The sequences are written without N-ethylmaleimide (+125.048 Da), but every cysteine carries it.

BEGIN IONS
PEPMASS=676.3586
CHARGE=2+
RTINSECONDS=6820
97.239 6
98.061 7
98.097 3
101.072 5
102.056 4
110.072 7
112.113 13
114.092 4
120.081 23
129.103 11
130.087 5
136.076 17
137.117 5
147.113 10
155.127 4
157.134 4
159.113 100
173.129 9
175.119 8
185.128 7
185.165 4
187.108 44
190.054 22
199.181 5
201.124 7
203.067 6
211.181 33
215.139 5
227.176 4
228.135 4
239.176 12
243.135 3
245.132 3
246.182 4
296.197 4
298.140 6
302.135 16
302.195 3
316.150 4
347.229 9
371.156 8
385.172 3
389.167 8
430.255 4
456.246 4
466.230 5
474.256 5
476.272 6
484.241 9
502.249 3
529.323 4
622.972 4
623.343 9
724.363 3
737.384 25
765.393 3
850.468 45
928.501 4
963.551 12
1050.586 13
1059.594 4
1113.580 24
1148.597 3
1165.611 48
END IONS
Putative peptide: SVDSLLNFETVK
P(correct): 0.99
Monoisotopic mass: 1350.7031 Da
Precursor mass error: -0.3 ppm
Explained intensity: 65%
Cleavages seen: 10 of 11
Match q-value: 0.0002
Precursor neutral mass: 1350.703 Da
Order taken from the database: S1-V2
Peaks accounted for: a2 (159.113), y10 (1165.611), y7 (850.468), b2 (187.108), y6 (737.384), imm(F) (120.081), b3 (302.135), y9 (1050.586), y8 (963.551), y1-H2O (129.103), y1 (147.113), b5-H2O (484.241), y3 (347.229), y5 (623.343), internal SL-CO (173.129), b4-H2O (371.156), b4 (389.167), internal SL (201.124), internal DSL-H2O (298.140), internal DS (203.067), y4 (476.272), a5 (474.256), y1-NH3 (130.087), internal LL-CO (199.181), y2 (246.182), internal DSL (316.150), imm(E) (102.056), internal LN (228.135), internal LL (227.176), b5 (502.249)

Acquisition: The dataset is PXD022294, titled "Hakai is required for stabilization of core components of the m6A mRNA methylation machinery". This one is from Drosophila melanogaster. Digestion enzyme: trypsin. MS2 spectra: HCD, acquired on Q Exactive Plus.